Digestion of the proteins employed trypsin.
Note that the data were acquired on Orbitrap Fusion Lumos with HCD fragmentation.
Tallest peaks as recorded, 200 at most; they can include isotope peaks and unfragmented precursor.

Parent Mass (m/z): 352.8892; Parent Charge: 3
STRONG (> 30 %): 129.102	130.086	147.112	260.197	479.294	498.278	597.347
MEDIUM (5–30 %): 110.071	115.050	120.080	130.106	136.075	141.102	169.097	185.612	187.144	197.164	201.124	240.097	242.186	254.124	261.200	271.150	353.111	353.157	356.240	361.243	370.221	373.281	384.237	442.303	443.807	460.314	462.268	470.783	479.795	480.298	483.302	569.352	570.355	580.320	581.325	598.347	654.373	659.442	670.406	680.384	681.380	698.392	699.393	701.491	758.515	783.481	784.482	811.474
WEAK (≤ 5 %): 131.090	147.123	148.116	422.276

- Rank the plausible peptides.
  VNRLNVTLK (very strong, 99%)

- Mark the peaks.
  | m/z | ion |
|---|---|
| 129.10 | y1-H2O+ |
| 147.11 | y1+ |
| 130.09 | y1-NH3+ |
| 597.35 | b5+ |
| 260.20 | y2+ |
| 479.29 | y8++ |
| 498.28 | int. NRLN |
| 569.35 | a5+ |
| 361.24 | y3+ |
| 479.80 | y8++ isotope |
| 598.35 | b5+ isotope |
| 242.19 | y2-H2O+ |
| 271.15 | int. NR |
| 370.22 | b3+ |
| 470.78 | y8-NH3++ |
| 580.32 | b5-NH3+ |
| 670.41 | y6-NH3+ |
| 483.30 | b4+ |
| 460.31 | y4+ |
| 130.11 | y1-H2O+ isotope |
| 384.24 | int. NRL |
| 581.33 | b5-NH3+ isotope |
| 201.12 | int. VT |
| 185.61 | b3++ |
| 261.20 | y2+ isotope |
| 442.30 | y4-H2O+ |
| 570.36 | a5+ isotope |
| 480.30 | y8++ 2nd isotope |
| 148.12 | y1+ isotope |
| 422.28 | y7++ |
| 131.09 | y1-NH3+ isotope |

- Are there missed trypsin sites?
  1; cleavage was missed after R3.

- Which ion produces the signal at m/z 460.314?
  m/z 460.314 is y4+: the last 4 residues (VTLK), charge 1+.

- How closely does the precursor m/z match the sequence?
  By calculation the m/z is 352.8890, which means an error of +0.6 ppm.

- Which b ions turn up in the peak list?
  b3, b4 and b5.